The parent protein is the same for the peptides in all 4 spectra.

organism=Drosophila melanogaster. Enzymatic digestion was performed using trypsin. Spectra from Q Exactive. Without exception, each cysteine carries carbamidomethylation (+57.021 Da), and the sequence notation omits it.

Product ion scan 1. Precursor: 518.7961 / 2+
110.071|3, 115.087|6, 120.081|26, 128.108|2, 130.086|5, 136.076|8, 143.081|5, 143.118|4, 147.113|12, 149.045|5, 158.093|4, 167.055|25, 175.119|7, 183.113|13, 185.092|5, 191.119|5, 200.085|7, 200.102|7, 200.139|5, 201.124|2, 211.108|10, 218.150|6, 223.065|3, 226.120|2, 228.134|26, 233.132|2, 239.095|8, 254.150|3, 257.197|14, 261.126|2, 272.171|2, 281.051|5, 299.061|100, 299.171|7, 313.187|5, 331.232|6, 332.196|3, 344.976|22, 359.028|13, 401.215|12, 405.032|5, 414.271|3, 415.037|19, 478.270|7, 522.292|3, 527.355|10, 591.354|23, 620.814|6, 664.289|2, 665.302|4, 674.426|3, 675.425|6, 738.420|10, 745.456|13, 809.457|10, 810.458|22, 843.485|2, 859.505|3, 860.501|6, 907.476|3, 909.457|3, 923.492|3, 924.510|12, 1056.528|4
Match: LNAFLM(ox)IAK 0.99
Peak labels:
| m/z | ion |
|---|---|
| 120.08 | imm F |
| 130.09 | y_1-17 |
| 147.11 | y_1 |
| 200.14 | a_2 |
| 201.12 | y_2-17 |
| 211.11 | b_2-17 |
| 218.15 | y_2 |
| 228.13 | b_2 |
| 299.17 | b_3 |
| 331.23 | y_3 |
| 332.20 | int(AFL) |
| 414.27 | y_4-64 |
| 478.27 | y_4 |
| 527.36 | y_5-64 |
| 591.35 | y_5 |
| 674.43 | y_6-64 |
| 738.42 | y_6 |
| 745.46 | y_7-64 |
| 809.46 | y_7 |
| 859.51 | y_8-64 |
| 923.49 | y_8 |

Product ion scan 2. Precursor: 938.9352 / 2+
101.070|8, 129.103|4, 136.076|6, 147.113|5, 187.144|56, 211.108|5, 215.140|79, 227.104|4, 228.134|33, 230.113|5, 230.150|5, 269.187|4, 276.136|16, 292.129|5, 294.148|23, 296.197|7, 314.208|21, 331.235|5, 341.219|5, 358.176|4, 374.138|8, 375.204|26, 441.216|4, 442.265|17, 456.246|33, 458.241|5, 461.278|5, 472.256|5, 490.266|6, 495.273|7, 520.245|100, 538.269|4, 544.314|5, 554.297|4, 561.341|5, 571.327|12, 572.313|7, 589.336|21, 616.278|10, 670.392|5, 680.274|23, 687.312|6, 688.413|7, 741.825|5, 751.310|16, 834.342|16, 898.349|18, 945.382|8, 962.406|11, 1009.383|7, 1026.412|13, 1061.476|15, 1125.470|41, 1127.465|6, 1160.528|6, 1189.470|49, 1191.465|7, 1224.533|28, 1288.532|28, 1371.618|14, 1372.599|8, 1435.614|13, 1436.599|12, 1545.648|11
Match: TLVQFVYQM(ox)ACPEM(ox)K 0.99
Peak labels:
| m/z | ion |
|---|---|
| 101.07 | imm Q |
| 129.10 | y_1-18 |
| 136.08 | imm Y |
| 147.11 | y_1 |
| 187.14 | a_2 |
| 215.14 | b_2 |
| 227.10 | int(PE) |
| 228.13 | int(VQ) |
| 230.15 | y_2-64 |
| 276.14 | y_2-18 |
| 292.13 | int(YQ) |
| 294.15 | y_2 |
| 296.20 | b_3-18 |
| 314.21 | b_3 |
| 341.22 | int(LVQ) |
| 374.14 | int(PEM(ox)) |
| 375.20 | int(VQF) |
| 442.27 | b_4 |
| 456.25 | y_4-64 |
| 520.25 | y_4 |
| 538.27 | int(QFVY) |
| 561.34 | a_5 |
| 571.33 | b_5-18 |
| 572.31 | b_5-17 |
| 589.34 | b_5 |
| 616.28 | y_5-64 |
| 670.39 | b_6-18 |
| 680.27 | y_5 |
| 687.31 | y_6-64 |
| 751.31 | y_6 |
| 898.35 | y_7 |
| 962.41 | y_8-64 |
| 1009.38 | y_8-17 |
| 1026.41 | y_8 |
| 1125.47 | y_9-64 |
| 1189.47 | y_9 |
| 1224.53 | y_10-64 |
| 1288.53 | y_10 |
| 1371.62 | y_11-64 |
| 1435.61 | y_11 |
| 1545.65 | y_12-18 |

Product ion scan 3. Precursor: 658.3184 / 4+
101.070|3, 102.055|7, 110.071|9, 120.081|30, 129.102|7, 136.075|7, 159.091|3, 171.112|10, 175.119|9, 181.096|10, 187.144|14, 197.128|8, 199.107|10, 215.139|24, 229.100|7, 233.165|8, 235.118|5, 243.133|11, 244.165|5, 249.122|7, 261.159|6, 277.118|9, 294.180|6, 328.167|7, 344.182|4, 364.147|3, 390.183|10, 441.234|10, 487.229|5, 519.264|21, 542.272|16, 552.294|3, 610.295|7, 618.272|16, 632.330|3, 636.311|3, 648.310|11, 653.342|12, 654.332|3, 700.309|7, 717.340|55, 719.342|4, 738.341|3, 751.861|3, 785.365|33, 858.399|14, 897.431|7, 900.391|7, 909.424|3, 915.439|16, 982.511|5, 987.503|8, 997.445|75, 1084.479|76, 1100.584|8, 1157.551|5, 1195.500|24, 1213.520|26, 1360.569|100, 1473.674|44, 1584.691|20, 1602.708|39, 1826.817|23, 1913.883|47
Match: KNM(ox)PMVPTLELFESPDHEGWTR 0.90
Peak labels:
| m/z | ion |
|---|---|
| 102.06 | imm E |
| 110.07 | imm H |
| 120.08 | imm F |
| 159.09 | imm W |
| 171.11 | int(PT-28) |
| 175.12 | y_1 |
| 181.10 | int(PT-18) |
| 187.14 | int(TL-28) |
| 197.13 | int(VP) |
| 199.11 | int(PT) |
| 215.14 | int(TL) |
| 229.10 | int(PM) |
| 233.17 | int(LF-28) |
| 235.12 | b_4-18^2 |
| 243.13 | int(LE) |
| 249.12 | int(FE-28) |
| 261.16 | int(LF) |
| 277.12 | int(FE) |
| 328.17 | int(PMV) |
| 344.18 | int(TLE) |
| 364.15 | int(FES) |
| 390.18 | b_3 |
| 441.23 | int(PTLE) |
| 487.23 | b_4 |
| 519.26 | y_4 |
| 618.27 | b_5 |
| 648.31 | y_5 |
| 653.34 | b_6-64 |
| 700.31 | b_6-17 |
| 717.34 | b_6 |
| 785.37 | y_6 |
| 858.40 | y_14^2 |
| 897.43 | b_8-18 |
| 900.39 | y_7 |
| 915.44 | b_8 |
| 997.45 | y_8 |
| 1084.48 | y_9 |
| 1157.55 | b_10 |
| 1195.50 | y_10-18 |
| 1213.52 | y_10 |
| 1360.57 | y_11 |
| 1473.67 | y_12 |
| 1584.69 | y_13-18 |
| 1602.71 | y_13 |
| 1913.88 | y_16 |

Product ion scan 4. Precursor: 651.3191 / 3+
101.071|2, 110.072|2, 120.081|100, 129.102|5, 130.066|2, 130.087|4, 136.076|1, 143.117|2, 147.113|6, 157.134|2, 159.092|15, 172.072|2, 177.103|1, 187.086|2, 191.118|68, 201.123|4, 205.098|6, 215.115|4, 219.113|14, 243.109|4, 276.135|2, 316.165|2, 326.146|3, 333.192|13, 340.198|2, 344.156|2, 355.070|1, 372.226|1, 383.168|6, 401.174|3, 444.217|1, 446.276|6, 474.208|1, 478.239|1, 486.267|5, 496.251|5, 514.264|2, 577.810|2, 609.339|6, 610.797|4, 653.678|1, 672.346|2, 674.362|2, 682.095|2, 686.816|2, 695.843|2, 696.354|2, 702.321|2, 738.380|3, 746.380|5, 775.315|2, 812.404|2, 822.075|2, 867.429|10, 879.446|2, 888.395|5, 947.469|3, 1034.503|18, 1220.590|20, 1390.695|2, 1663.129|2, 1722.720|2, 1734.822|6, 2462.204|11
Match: AFGGGATGIWSNSHYIWK 0.99
Peak labels:
| m/z | ion |
|---|---|
| 110.07 | imm H |
| 120.08 | imm F |
| 129.10 | y_1-18 |
| 130.09 | y_1-17 |
| 136.08 | imm Y |
| 147.11 | y_1 |
| 159.09 | imm W |
| 172.07 | int(GGG) |
| 177.10 | int(FG-28) |
| 191.12 | a_2 |
| 205.10 | int(FG) |
| 219.11 | b_2 |
| 243.11 | int(GGGA) |
| 276.14 | b_3 |
| 316.17 | y_2-17 |
| 333.19 | y_2 |
| 446.28 | y_3 |
| 609.34 | y_4 |
| 610.80 | y_9^2 |
| 695.84 | y_11^2 |
| 746.38 | y_12^2 |
| 867.43 | y_16^2 |
| 947.47 | y_7 |
| 1034.50 | y_8 |
| 1220.59 | y_9 |
| 1390.70 | y_11 |

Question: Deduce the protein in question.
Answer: Cytosol aminopeptidase (S-Lap7, Q500X4).

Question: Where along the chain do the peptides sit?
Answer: KNMPMVPTLELFESPDHEGWTR (174-195), LNAFLMIAK (250-258), AFGGGATGIWSNSHYIWK (404-421), TLVQFVYQMACPEMK (513-527).

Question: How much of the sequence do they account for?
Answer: Coverage: 64 of 527 residues, 12%.